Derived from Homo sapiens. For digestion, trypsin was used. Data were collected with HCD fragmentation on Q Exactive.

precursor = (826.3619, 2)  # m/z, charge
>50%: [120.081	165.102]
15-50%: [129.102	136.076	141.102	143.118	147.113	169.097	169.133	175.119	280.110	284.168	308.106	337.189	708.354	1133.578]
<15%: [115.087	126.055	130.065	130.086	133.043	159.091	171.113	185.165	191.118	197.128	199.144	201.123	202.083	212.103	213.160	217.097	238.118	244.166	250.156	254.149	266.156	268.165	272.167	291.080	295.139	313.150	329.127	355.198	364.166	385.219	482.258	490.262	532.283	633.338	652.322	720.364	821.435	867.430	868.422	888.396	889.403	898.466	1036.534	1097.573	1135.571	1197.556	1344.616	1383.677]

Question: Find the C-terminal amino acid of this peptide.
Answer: K, lysine.

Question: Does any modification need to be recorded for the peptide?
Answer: Yes, list carbamidomethylation on C2.

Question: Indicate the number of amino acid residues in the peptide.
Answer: It has 13 residues.

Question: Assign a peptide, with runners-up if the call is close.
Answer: FC[Carbamidomethyl]FSNEFSTFTHK
Estimated confidence: 99%

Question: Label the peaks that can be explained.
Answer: 120.081 immonium F, 308.106 b2, 129.102 y1-H2O, 280.110 a2, 284.168 y2, 147.113 y1, 1344.616 y11, 1197.556 y10, 385.219 y3, 720.364 y6, 867.430 y7, 130.086 y1-NH3, 133.043 immonium C(cam), 633.338 y5, 532.283 y4
Likely also present: APVSYPNTLPESFTK, charge 2, m/z 825.92; its peaks: 169.097 b2, 268.165 b3, 355.198 b4, 482.258 y4, 708.354 y6, 821.435 y7, 1036.534 y9, 1133.578 y10, 1383.677 y12